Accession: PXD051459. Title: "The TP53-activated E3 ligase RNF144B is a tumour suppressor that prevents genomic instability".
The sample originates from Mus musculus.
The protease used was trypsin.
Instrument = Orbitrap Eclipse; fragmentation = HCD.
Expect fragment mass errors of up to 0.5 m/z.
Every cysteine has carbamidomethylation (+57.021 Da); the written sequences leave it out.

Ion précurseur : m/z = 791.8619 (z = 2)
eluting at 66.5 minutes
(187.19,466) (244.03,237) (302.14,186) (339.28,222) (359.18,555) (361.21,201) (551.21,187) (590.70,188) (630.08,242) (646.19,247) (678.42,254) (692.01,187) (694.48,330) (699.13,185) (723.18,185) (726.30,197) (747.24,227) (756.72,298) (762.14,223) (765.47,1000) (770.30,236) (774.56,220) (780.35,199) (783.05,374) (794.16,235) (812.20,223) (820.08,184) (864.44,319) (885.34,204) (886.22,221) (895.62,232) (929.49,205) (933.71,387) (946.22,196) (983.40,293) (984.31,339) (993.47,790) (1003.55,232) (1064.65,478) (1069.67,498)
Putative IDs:
- GDVSCAEVASFVADR, 99%
Modified residues: only the fixed ones
Chemical formula: C65H103N19O25S
Theoretical neutral mass: 1581.7093 Da
Share of listed intensity explained: 36%
Backbone bonds with an ion: 7 of 14
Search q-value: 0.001
Protein: SAC3 domain-containing protein 1 (Sac3d1, A6H687)
Taxon: Mus musculus
Precursor neutral mass: 1581.709 Da
Ion assignments:
| m/z | ion |
|---|---|
| 361.21 | y3 |
| 694.48 | y6 |
| 765.47 | y7 |
| 864.44 | y8 |
| 993.47 | y9 |
| 1064.65 | y10 |
| 359.18 | b4 |
| 244.03 | a3 |
| 783.05 | parent-H2O++ |